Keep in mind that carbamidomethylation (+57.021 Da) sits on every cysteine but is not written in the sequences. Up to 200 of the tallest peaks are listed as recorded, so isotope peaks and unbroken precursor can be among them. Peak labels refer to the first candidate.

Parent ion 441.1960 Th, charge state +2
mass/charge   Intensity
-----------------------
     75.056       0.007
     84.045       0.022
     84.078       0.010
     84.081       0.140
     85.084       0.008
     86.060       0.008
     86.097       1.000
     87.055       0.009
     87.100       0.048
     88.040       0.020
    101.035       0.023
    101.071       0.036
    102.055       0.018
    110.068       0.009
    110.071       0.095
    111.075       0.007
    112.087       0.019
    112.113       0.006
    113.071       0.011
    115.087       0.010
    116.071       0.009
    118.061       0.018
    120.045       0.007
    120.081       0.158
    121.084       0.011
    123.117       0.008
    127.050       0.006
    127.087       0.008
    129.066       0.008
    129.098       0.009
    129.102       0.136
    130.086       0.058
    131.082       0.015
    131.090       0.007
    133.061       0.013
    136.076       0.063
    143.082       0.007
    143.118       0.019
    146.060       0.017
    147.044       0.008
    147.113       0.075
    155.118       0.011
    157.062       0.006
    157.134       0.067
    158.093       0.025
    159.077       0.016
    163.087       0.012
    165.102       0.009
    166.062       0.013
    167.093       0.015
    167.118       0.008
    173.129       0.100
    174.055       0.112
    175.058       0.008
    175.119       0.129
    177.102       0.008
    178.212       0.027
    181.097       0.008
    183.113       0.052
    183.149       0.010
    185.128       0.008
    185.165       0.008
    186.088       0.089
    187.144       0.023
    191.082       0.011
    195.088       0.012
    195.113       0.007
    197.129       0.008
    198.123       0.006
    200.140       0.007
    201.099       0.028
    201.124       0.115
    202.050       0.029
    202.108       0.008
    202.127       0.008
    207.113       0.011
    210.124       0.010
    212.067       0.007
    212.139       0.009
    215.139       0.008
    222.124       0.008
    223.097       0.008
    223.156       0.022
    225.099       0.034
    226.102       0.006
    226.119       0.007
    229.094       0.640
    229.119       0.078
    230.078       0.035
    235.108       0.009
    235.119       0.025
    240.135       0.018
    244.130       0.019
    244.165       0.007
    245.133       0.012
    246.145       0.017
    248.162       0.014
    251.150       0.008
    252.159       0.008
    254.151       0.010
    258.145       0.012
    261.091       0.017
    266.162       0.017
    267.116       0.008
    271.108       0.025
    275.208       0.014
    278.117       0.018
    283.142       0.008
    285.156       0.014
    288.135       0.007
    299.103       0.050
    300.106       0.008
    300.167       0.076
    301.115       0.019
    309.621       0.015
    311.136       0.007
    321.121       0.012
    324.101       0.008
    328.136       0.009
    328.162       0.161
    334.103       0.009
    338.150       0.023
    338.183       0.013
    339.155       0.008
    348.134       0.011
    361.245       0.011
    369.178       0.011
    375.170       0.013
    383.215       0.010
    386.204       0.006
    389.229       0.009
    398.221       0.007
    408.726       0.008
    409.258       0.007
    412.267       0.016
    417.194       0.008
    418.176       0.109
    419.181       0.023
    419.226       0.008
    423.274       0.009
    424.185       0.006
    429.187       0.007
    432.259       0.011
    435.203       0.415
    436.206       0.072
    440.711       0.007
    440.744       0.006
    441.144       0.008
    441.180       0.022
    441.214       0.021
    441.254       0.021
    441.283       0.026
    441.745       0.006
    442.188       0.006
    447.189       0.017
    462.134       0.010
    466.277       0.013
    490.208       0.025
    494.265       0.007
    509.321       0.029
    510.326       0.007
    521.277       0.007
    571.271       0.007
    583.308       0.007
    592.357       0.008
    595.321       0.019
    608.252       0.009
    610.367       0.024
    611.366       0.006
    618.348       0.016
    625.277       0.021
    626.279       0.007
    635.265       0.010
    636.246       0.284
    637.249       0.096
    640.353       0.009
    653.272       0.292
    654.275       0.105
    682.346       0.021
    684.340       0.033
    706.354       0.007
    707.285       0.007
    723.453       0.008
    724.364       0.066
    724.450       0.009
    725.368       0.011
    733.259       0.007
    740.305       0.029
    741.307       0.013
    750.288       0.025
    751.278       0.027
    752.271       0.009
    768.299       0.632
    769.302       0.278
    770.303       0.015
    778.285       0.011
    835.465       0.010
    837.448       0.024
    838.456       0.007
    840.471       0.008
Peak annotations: no ion series assigned
Candidate: unidentified
Neutral mass: 880.377 Da

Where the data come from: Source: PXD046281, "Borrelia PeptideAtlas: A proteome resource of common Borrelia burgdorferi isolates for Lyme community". This sample is of Borreliella burgdorferi origin. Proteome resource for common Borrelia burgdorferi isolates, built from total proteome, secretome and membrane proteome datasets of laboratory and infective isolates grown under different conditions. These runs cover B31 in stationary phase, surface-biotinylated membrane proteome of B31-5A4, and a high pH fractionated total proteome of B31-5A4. Conditions of this sample: run type: fraction series; strain: B31-5A4; extract: total proteome, high pH reversed-phase fractionation; fraction: fraction 4.